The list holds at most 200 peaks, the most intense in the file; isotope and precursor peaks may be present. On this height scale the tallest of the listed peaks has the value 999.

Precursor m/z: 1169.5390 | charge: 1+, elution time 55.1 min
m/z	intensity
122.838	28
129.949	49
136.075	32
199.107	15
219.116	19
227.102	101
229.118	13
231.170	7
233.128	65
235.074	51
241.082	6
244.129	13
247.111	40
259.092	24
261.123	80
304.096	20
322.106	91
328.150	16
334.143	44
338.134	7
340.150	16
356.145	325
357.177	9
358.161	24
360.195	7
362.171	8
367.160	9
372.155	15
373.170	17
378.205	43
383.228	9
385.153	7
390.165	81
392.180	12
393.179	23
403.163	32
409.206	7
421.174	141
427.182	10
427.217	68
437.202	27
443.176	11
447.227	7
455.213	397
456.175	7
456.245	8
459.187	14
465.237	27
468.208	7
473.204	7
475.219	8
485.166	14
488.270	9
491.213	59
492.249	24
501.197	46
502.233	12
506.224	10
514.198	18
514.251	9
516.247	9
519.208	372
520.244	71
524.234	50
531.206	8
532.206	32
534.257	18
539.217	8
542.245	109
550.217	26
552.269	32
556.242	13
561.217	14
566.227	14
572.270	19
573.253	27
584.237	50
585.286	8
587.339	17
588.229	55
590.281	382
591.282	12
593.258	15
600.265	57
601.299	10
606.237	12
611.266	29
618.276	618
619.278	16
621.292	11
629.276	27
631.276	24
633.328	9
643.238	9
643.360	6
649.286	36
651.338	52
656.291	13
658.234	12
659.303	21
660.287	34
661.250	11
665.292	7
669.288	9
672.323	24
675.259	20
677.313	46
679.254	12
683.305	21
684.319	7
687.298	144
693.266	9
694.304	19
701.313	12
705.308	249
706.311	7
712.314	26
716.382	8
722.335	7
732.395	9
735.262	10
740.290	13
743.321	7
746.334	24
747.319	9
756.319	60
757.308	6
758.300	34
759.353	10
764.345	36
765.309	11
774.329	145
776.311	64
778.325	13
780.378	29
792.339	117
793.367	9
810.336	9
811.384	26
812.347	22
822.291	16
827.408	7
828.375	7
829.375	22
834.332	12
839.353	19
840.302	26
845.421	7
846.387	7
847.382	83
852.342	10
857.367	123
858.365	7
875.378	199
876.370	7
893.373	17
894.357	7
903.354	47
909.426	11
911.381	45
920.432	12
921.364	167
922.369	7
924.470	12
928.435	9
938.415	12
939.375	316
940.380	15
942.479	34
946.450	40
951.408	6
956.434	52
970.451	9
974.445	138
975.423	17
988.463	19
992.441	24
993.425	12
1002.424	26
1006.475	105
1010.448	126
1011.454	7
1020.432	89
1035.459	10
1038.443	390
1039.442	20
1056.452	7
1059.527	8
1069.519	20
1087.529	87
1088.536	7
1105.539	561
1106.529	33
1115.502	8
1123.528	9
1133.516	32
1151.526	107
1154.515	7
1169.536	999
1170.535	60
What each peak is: 231.170 [y2 +VL]; 378.205 [y3 +M(ox)]; 465.237 [y4 +S]; 552.269 [y5 +S]; 651.338 [y6 +V]; 780.378 [y7 +E]; 909.426 [y8 +E]; 1006.475 [y9 +P]; 261.123 [b2 +YP]; 390.165 [b3 +E]; 519.208 [b4 +E]; 618.276 [b5 +V]; 705.308 [b6 +S]; 792.339 [b7 +S]; 939.375 [b8 +M(ox)]; 1038.443 [b9 +V]; 360.195 [y3-18]; 447.227 [y4-18]; 488.270 [y5-64]; 534.257 [y5-18]; 587.339 [y6-64]; 633.328 [y6-18]; 716.382 [y7-64]; 845.421 [y8-64]; 942.479 [y9-64]; 988.463 [y9-18]; 600.265 [b5-18]; 687.298 [b6-18]; 774.329 [b7-18]; 875.378 [b8-64]; 921.364 [b8-18]; 974.445 [b9-64]; 1020.432 [b9-18]; 233.128 [a2]; 362.171 [a3]; 491.213 [a4]; 590.281 [a5]; 677.313 [a6]; 764.345 [a7]; 911.381 [a8]; 1010.448 [a9]; 1105.539 [precursor-64]; 1151.526 [precursor-18]; 1169.536 [precursor]; 199.107 [PE-28 internal]; 219.116 [M(ox)V-28 internal]; 227.102 [PE internal]; 229.118 [EV internal]; 235.074 [SM(ox) internal]; 241.082 [EE-18 internal]; 247.111 [M(ox)V internal]; 259.092 [EE internal]; 304.096 [SSM(ox)-18 internal]; 322.106 [SSM(ox) internal]; 334.143 [SM(ox)V internal]; 338.134 [PEE-18 internal]; 340.150 [EEV-18 internal]; 356.145 [PEE internal]; 358.161 [EEV internal]; 421.174 [VSSM(ox) internal]; 455.213 [PEEV internal]; 542.245 [PEEVS internal]; 629.276 [PEEVSS internal]; 136.075 [immonium Y]; 591.282 [a5+i]; 619.278 [b5+i]; 706.311 [b6+i]; 922.369 [b8-18+i]; 940.380 [b8+i]; 1011.454 [a9+i]; 1039.442 [b9+i]; 1170.535 [precursor+i]
Best hit: YPEEVSSM(ox)VL (99%)
Elemental formula: C51H80N10O19S | Calculated monoisotopic mass: 1168.5322 Da | Mass error: -0.4 ppm | Matched intensity: 75% | Protein: Heat shock cognate 71 kDa protein (HSPA8, P11142) | Order taken from the database: none

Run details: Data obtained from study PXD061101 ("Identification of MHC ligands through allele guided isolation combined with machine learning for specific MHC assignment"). Taxon: Homo sapiens. Sample details: strain: LP-1; material: cell line MHC class I immunopeptides; extract: 50% acetonitrile C18 elution. No digest: the peptides were measured without adding a protease. Run on Q Exactive, fragmented with HCD.